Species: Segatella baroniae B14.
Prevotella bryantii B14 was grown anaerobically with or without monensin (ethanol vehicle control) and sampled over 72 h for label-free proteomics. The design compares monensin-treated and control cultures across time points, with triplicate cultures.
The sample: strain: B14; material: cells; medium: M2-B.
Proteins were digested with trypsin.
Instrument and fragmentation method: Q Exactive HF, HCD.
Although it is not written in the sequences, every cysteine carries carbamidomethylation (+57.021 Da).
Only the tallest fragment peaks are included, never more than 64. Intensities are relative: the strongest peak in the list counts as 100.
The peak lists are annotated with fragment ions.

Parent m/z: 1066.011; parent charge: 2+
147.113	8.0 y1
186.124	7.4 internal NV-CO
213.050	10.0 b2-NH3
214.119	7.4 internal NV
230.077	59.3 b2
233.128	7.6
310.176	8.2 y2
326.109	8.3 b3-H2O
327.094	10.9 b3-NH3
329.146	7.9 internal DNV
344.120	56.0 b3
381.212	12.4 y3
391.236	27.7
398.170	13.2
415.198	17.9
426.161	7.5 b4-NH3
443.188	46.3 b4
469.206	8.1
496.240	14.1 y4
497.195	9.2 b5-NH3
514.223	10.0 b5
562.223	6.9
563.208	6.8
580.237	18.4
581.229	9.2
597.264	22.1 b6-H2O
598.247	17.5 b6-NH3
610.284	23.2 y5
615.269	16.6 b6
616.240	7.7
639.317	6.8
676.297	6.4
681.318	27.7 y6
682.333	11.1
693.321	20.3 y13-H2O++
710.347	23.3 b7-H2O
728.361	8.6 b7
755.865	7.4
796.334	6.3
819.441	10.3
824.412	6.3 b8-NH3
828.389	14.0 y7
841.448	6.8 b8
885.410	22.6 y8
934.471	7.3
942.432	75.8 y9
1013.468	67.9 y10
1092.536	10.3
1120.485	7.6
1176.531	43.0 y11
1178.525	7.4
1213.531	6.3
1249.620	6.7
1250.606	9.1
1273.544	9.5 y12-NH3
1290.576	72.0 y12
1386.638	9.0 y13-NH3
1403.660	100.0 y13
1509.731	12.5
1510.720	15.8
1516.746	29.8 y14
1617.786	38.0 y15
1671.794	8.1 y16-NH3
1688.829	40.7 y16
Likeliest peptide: NDNVATILNYAGGFANDAYK (0.99)
Mods: none; Elemental formula: C94H139N25O32; Matched intensity: 79%; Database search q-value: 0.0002; Protein match: Putative polysaccharide biosynthesis protein (PBR_2420, D8DUM1); Observed mass: 2130.007 Da